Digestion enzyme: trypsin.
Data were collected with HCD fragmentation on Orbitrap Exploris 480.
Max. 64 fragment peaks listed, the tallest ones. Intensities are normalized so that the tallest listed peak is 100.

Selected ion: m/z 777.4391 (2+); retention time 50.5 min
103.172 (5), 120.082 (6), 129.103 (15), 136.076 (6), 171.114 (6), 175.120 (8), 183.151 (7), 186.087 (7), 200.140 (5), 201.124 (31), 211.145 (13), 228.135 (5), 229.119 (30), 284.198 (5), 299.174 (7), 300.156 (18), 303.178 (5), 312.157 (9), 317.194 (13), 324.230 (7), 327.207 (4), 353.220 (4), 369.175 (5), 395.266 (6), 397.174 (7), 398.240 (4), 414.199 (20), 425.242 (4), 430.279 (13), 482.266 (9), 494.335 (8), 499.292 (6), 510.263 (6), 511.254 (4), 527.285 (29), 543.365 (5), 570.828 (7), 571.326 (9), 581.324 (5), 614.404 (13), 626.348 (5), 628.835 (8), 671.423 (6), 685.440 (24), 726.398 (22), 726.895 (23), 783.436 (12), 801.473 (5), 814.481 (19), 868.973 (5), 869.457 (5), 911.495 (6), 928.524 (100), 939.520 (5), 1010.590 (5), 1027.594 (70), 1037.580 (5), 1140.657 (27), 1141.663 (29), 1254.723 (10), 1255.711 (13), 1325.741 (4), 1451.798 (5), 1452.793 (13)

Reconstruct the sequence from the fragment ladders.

Precursor: m/z 777.4391; charge: 2+; neutral mass: 1552.864 Da.

Start at 19.018 (water plus a proton) and follow the y series from the C-terminus:
y1 175.120: +156.102 = R
y3 317.194: +142.074 = a mass that would fit A + A
y4 430.279: +113.085 = L/I
y5 543.365: +113.086 = L/I
y6 614.404: +71.039 = A
y7 685.440: +71.036 = A
y8 814.481: +129.041 = E
y9 928.524: +114.043 = N
y10 1027.594: +99.070 = V
y12 1254.723: +227.129 = a gap that may be A + R, or L/I + N, or Q + V (this step gives no order)
Whole peptide (MH+) minus the last y ion: 299.15 = a gap that may be L/I + W (this step gives no order)

We read the b series from the N-terminus, starting from a proton (1.007):
b2 229.119: +228.112 = a gap that may be D + L/I, or E + V, or M + P (this step gives no order)
b3 300.156: +71.037 = A
b4 414.199: +114.043 = N
b5 527.285: +113.086 = L/I
b6 626.348: +99.063 = V

Reading, N- to C-terminus: <gap 228.112>ANLVNEAALL<gap 142.074>R (unresolved stretches are given as masses). Mass does not tell L from I, so L stands for either.

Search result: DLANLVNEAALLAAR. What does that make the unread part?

DL accounts for the 228.112 gap (calc. 228.111).
AA accounts for the 142.074 gap (calc. 142.074).
Calculated mass 1552.857 Da; observed 1552.864 Da.

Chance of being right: 0.99
Annotated peaks: 928.524 (y9), 1027.594 (y10), 201.124 (a2), 229.119 (b2), 527.285 (b5), 685.440 (y7), 414.199 (b4), 814.481 (y8), 300.156 (b3), 317.194 (y3), 430.279 (y4), 614.404 (y6), 1254.723 (y12), 175.120 (y1), 397.174 (b4-NH3), 299.174 (int. LAN), 186.087 (int. AN), 510.263 (b5-NH3), 911.495 (y9-NH3), 499.292 (a5), 543.365 (y5), 228.135 (int. NL), 626.348 (b6), 200.140 (int. NL-CO), 398.240 (int. ANLV)